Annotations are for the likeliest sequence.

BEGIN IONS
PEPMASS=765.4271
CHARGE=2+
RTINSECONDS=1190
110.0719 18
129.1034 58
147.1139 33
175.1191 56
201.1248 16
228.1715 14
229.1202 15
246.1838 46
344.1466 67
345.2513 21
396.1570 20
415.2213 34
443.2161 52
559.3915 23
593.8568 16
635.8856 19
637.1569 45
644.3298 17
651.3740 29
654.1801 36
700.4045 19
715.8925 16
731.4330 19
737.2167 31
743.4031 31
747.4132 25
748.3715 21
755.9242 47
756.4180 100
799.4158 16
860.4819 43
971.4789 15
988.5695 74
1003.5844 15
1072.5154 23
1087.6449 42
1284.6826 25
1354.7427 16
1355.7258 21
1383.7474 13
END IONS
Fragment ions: 147.1139 y1 +K | 246.1838 y2 +V | 345.2513 y3 +V | 559.3915 y5 +TI | 731.4330 y7 +GD | 860.4819 y8 +E | 988.5695 y9 +K | 1087.6449 y10 +V | 593.8568 y11 2+ +V | 651.3740 y12 2+ +D | 715.8925 y13 2+ +E | 229.1202 b2 +VE | 344.1466 b3 +D | 443.2161 b4 +V | 799.4158 b7 +VKE | 971.4789 b9 +GD | 1072.5154 b10 +T | 1284.6826 b12 +IV | 1383.7474 b13 +V | 129.1034 y1-H2O | 228.1715 y2-H2O | 201.1248 a2 | 415.2213 a4 | 756.4180 parent-H2O 2+
Proposed peptide: VEDVVKEGDTIVVK 0.99
Modifications: none
Bonds covered: 12 of 13
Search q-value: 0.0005

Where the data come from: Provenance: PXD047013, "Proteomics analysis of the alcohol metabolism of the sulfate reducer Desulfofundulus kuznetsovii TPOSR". Sample organism: Desulfofundulus sp. TPOSR. The sample: strain: TPOSR (DSM 110707); genome: GCF_011393055.1; material: cells; time: mid-exponential phase. Proteins were subjected to digestion with trypsin. Acquisition details: instrument Orbitrap Exploris 480, fragmentation HCD.